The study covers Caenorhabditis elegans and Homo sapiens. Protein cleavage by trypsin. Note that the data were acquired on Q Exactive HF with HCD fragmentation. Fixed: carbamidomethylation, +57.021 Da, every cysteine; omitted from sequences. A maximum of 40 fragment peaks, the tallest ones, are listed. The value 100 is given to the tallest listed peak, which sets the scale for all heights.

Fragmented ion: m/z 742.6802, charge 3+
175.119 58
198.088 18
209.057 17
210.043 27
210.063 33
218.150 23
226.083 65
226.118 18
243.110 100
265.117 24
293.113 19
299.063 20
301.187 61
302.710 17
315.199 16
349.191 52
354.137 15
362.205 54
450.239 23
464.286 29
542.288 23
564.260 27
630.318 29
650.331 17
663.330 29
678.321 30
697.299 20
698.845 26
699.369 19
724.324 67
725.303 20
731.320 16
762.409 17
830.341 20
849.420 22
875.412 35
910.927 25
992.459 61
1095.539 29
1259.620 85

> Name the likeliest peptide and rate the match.
NQYASEHHPQNASVVSN[+0.9840]GSAK
Assignment confidence: 98%

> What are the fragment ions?
218.150 (y(2)), 362.205 (y(4)), 564.260 (y(6)), 663.330 (y(7)), 762.409 (y(8)), 849.420 (y(9)), 1259.620 (y(13)), 630.318 (y(13)++), 698.845 (y(14)++), 910.927 (y(18)++), 992.459 (y(19)++), 243.110 (b(2)), 830.341 (b(7)), 875.412 (b(16)++), 226.083 (b(2)-NH3), 226.118 (int PQ)